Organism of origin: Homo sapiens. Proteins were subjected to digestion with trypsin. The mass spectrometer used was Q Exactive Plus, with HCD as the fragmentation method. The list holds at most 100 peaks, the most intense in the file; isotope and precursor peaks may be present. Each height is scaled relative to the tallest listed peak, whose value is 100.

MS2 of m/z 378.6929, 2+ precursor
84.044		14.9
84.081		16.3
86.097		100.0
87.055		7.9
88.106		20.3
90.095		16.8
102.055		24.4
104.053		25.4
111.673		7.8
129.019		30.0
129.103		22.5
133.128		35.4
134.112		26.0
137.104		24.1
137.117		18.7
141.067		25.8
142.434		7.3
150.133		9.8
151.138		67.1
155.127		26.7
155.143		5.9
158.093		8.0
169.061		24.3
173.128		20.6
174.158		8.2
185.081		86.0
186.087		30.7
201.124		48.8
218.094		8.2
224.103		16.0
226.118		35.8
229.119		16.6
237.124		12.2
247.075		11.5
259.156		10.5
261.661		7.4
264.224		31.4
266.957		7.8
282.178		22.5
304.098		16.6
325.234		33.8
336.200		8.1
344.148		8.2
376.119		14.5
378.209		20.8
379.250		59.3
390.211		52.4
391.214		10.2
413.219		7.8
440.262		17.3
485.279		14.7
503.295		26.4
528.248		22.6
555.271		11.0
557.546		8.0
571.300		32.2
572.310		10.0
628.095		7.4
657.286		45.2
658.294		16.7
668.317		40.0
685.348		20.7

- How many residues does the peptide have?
  Its length is 7 residues.

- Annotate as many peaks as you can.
  155.127 -> y1 +K[Label:13C(6)15N(2)]; 325.234 -> y3 +GL; 440.262 -> y4 +D; 571.300 -> y5 +M; 685.348 -> y6 +N; 137.117 -> y1-H2O; 668.317 -> y6-NH3; 169.061 -> b2-NH3; 158.093 -> a2; 304.098 -> int MDG; 86.097 -> immonium L/I; 87.055 -> immonium N; 104.053 -> immonium M

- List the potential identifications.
  ANMDGLK[Label:13C(6)15N(2)] - near certain, 99%

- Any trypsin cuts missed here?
  None were missed.

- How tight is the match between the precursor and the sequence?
  The calculated m/z is 378.6936, so the error is -1.9 ppm.

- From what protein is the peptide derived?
  Signal recognition particle 14 kDa protein (SRP14, P37108), residues 89 to 95.